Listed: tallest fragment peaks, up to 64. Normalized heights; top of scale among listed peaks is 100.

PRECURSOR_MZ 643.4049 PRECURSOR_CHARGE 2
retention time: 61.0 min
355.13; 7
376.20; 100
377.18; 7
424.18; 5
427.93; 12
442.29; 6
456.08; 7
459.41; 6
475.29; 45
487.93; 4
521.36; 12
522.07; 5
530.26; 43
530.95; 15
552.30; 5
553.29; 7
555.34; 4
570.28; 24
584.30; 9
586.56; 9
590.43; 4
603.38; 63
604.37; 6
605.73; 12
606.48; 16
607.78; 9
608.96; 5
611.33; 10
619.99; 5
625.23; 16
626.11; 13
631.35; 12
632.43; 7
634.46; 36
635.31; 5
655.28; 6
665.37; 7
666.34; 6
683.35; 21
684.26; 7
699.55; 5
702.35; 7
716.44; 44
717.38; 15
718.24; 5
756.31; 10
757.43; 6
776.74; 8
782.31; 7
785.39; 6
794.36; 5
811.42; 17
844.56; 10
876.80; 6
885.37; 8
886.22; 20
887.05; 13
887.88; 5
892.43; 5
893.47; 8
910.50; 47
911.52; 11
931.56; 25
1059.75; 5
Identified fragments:
376.20,y1+
475.29,y2+
603.38,y3+
716.44,y4+
844.56,y5+
931.56,y6+
530.26,y7++
355.13,b3+
442.29,b4+
570.28,b5+
683.35,b6+
811.42,b7+
910.50,b8+
424.18,b4-H2O+
552.30,b5-H2O+
553.29,b5-NH3+
665.37,b6-H2O+
794.36,b7-NH3+
892.43,b8-H2O+
893.47,b8-NH3+
634.46,precursor-H2O++
377.18,y1+ iso1
604.37,y3+ iso1
684.26,b6+ iso1
717.38,y4+ iso1
911.52,b8+ iso1
Best match: LLQSQLQVK[+229.1629]
Certainty: 99%
Could also be: -
Mods: a TMT 6/10/11-plex tag on K9
Elemental formula: C55[13C]4H105N14[15N]O16
Calculated mass: 1284.7968 Da
Mass error: -1.2 ppm
Explained intensity: 64%
Bonds covered: 7 of 8
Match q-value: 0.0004
Protein: Splicing factor 45 (RBM17, Q96I25)
Protein positions: 25-33
Species: Homo sapiens
Order taken from the database: none

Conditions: This one is from Homo sapiens. The sample: strain: SH-SY5Y; material: cell lysate; extract: streptavidin enrichment of probe-labelled proteins. Proteins were digested with trypsin. Instrument: Orbitrap Fusion Lumos, CID. Fragment m/z values are accurate only to about 0.5.